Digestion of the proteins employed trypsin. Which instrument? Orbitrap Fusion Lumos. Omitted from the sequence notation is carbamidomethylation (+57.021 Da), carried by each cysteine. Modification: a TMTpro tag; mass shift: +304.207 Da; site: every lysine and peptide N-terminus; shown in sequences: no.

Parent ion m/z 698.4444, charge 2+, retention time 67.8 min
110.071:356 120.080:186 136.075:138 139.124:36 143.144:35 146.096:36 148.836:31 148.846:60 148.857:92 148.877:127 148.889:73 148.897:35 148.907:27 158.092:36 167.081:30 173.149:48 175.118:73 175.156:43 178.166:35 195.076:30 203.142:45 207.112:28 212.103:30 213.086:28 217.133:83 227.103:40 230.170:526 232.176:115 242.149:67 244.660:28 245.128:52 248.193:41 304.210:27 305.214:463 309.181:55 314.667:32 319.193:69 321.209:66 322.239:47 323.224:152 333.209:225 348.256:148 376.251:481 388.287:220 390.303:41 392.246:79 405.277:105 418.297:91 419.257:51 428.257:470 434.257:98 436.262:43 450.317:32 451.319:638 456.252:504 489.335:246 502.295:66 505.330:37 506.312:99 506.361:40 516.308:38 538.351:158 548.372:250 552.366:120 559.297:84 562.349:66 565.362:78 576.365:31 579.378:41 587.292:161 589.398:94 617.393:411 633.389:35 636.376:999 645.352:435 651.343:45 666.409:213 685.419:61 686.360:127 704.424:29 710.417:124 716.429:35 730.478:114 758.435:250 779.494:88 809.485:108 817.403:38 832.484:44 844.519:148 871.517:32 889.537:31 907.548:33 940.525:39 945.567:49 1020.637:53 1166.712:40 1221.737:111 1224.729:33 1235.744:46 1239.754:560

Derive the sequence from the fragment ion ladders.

Converting the precursor at m/z 698.4444 (2+) to neutral mass gives 1394.874 Da.

The y series goes from the C-terminus, and its starting value is water plus a proton (19.018):
y1 451.319: +432.301 = K(+304.21)
y2 552.366: +101.047 = T
y3 666.409: +114.043 = N
y4 779.494: +113.085 = L/I
y5 907.548: +128.054 = Q
y6 1020.637: +113.089 = L/I
Remainder from the last y ion to MH+: 375.24 = A with the terminal +304.21

b series | from N-terminus | start H+ (1.007):
b1 376.251: +375.244 = A with the terminal +304.21
b2 489.335: +113.084 = L/I
b3 617.393: +128.058 = Q
b4 730.478: +113.085 = L/I
b5 844.519: +114.041 = N
b6 945.567: +101.048 = T
Subtract the last b ion from the whole peptide (MH+, less water): 432.30 = K(+304.21)

Peptide match ALQINTK; calc. mass 1394.874 Da. Caveat: nothing in these steps tells L from I.

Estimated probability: 0.99
Ions assigned:
305.214: intact tag
348.256: a1
376.251: b1
451.319: y1
489.335: b2
552.366: y2
589.398: a3
617.393: b3
666.409: y3
730.478: b4
779.494: y4
844.519: b5
889.537: y5-18
907.548: y5
945.567: b6
1020.637: y6